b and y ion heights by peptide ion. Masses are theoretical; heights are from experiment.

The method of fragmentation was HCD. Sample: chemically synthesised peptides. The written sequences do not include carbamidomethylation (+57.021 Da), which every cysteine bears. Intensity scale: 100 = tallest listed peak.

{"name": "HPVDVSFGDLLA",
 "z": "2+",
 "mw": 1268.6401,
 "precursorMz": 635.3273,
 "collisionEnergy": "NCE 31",
 "productMz": [1067.5156, 954.4316, 839.4046, 782.3832, 635.3148, 548.2827, 534.2615, 477.7194, 449.2143, 420.2060, 391.6952, 334.1874, 235.1190, 203.1390],
 "i": [73, 100, 5, 5, 24, 12, 5, 7, 2, 6, 3, 3, 7, 30],
 "assignment": ["b10", "b9", "b8", "b7", "b6", "b5", "b10++", "b9++", "b4", "b8++", "b7++", "b3", "b2", "y2"]}

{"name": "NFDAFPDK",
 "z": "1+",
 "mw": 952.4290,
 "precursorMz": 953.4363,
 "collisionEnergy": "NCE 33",
 "productMz": [839.3934, 692.3250, 595.2511, 577.2980, 506.2609, 448.1827, 377.1456, 359.1925, 262.1397, 262.1186, 147.1128],
 "i": [3, 5, 5, 9, 22, 38, 38, 100, 10, 35, 12],
 "assignment": ["y7", "y6", "b5", "y5", "y4", "b4", "b3", "y3", "y2", "b2", "y1"]}

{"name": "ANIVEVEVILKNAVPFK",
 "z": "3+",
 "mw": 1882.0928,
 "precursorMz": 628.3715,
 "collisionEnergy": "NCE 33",
 "productMz": [1356.8250, 1257.7566, 1128.7140, 1029.6455, 916.5615, 849.5137, 803.4774, 792.9716, 743.4374, 678.9161, 675.3824, 629.3819, 564.8606, 561.3395, 515.3264, 490.3024, 398.2398, 391.2340, 299.1714, 294.1812, 186.0873, 147.1128],
 "i": [3, 8, 9, 20, 19, 8, 14, 39, 35, 17, 14, 12, 8, 3, 3, 7, 3, 88, 28, 9, 100, 15],
 "assignment": ["y12", "y11", "y10", "y9", "y8", "y15++", "y7", "y14++", "y13++", "y12++", "y6", "y11++", "y10++", "y5", "y9++", "y4", "b4", "y3", "b3", "y2", "b2", "y1"]}

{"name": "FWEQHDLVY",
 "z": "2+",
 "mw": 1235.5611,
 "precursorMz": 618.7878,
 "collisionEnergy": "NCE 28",
 "productMz": [1089.5000, 1055.4945, 956.4261, 903.4207, 843.3420, 774.3781, 728.3151, 646.3195, 528.2509, 478.7167, 463.1976, 422.1747, 334.1550, 281.1496, 182.0812],
 "i": [7, 50, 100, 22, 35, 3, 5, 7, 5, 21, 3, 28, 23, 26, 77],
 "assignment": ["y8", "b8", "b7", "y7", "b6", "y6", "b5", "y5", "b8++", "b7++", "b3", "b6++", "b2", "y2", "y1"]}

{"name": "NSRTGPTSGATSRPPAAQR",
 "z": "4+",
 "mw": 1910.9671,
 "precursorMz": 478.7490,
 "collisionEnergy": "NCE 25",
 "productMz": [929.4435, 858.4064, 801.3849, 714.3529, 698.8682, 650.3419, 639.3573, 599.9820, 599.8180, 570.9713, 556.3020, 527.7913, 516.2525, 492.2727, 466.2479, 459.2310, 441.7488, 429.7068, 401.1961, 400.2144, 398.2328, 358.1833, 357.6801, 352.1966, 328.5175, 320.1823, 307.1562, 258.6299, 202.0822, 175.1190],
 "i": [1, 4, 5, 13, 1, 22, 4, 17, 83, 7, 100, 37, 18, 73, 5, 4, 21, 2, 2, 3, 2, 4, 7, 2, 3, 2, 3, 1, 1, 2],
 "assignment": ["b10", "b9", "b8", "b7", "y14++", "y13++", "y6", "y18+++", "y12++", "y17+++", "y11++", "y10++", "b5", "y9++", "y14+++", "b4", "y8++", "b9++", "b8++", "y12+++", "y7++", "b3", "b7++", "y10+++", "y9+++", "y6++", "b6++", "b5++", "b2", "y1"]}

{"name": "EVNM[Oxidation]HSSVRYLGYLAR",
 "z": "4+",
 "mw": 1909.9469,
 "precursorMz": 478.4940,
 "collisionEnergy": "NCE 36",
 "productMz": [855.4723, 711.3860, 692.4090, 642.8566, 599.3406, 579.3250, 561.6192, 555.9399, 555.8246, 523.6049, 522.3035, 506.2903, 474.5931, 359.2401, 246.1561, 180.1237, 175.1190],
 "i": [13, 79, 8, 100, 36, 32, 4, 4, 9, 12, 16, 10, 23, 50, 49, 2, 52],
 "assignment": ["y7", "y12++", "y6", "y11++", "y10++", "y5", "y14+++", "b14+++", "y9++", "y13+++", "y4", "y8++", "y12+++", "y3", "y2", "y3++", "y1"]}

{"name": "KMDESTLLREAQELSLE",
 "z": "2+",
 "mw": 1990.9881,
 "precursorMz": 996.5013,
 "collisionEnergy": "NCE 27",
 "productMz": [1074.5612, 922.9747, 866.9336, 866.4327, 822.9167, 809.4202, 766.3747, 375.1697, 261.1445],
 "i": [17, 83, 33, 100, 92, 17, 50, 17, 8],
 "assignment": ["b9", "b16++", "y15++", "b15++", "b14++", "y14++", "b13++", "b3", "y2"]}

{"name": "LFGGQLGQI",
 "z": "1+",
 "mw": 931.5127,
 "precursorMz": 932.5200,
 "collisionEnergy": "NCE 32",
 "productMz": [819.4359, 801.4254, 673.3668, 672.3675, 616.3453, 615.3461, 558.3246, 503.2613, 375.2027, 318.1812, 317.1819, 261.1598, 260.1605],
 "i": [8, 23, 21, 10, 45, 4, 7, 100, 17, 20, 13, 55, 15],
 "assignment": ["y8", "b8", "b7", "y7", "b6", "y6", "y5", "b5", "b4", "b3", "y3", "b2", "y2"]}

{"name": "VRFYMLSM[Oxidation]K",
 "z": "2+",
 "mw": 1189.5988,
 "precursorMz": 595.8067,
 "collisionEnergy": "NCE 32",
 "productMz": [1044.5005, 935.4365, 897.4651, 810.4331, 788.3681, 697.3490, 625.3048, 566.3085, 522.7539, 494.2643, 449.2362, 405.7202, 403.2452, 381.1802, 349.1782, 294.1482, 256.1768, 147.1128],
 "i": [31, 13, 80, 100, 5, 75, 8, 32, 3, 8, 7, 4, 6, 38, 5, 38, 17, 98],
 "assignment": ["b8", "y7", "b7", "b6", "y6", "b5", "y5", "b4", "b8++", "y4", "b7++", "b6++", "b3", "y3", "b5++", "y2", "b2", "y1"]}

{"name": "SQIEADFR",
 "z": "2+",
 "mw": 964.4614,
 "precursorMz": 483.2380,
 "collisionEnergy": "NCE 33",
 "productMz": [750.3781, 637.2940, 508.2514, 437.2143, 329.1819, 322.1874, 216.0979, 175.1190],
 "i": [98, 67, 28, 6, 6, 100, 83, 10],
 "assignment": ["y6", "y5", "y4", "y3", "b3", "y2", "b2", "y1"]}

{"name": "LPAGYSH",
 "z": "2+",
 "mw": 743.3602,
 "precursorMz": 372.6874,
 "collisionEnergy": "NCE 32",
 "productMz": [631.2834, 534.2307, 463.1936, 406.1721, 316.1454, 243.1088, 211.1441, 156.0768],
 "i": [19, 98, 57, 14, 79, 66, 7, 100],
 "assignment": ["y6", "y5", "y4", "y3", "y6++", "y2", "b2", "y1"]}

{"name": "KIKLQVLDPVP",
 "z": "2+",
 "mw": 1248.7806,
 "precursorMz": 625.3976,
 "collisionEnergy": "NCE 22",
 "productMz": [1134.7245, 938.6033, 823.5764, 567.8659, 518.3317, 469.8053, 427.2187, 312.1918, 116.0706],
 "i": [14, 12, 4, 100, 5, 2, 2, 11, 19],
 "assignment": ["b10", "b8", "b7", "b10++", "b9++", "b8++", "y4", "y3", "y1"]}

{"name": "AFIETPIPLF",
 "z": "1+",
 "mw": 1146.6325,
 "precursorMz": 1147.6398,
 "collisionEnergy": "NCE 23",
 "productMz": [982.5608, 929.5342, 869.4767, 816.4502, 772.4240, 687.4076, 659.3399, 586.3599, 562.2871, 461.2395, 376.2231, 332.1969, 219.1128],
 "i": [20, 3, 4, 6, 100, 13, 27, 81, 41, 7, 52, 5, 1],
 "assignment": ["b9", "y8", "b8", "y7", "b7", "y6", "b6", "y5", "b5", "b4", "y3", "b3", "b2"]}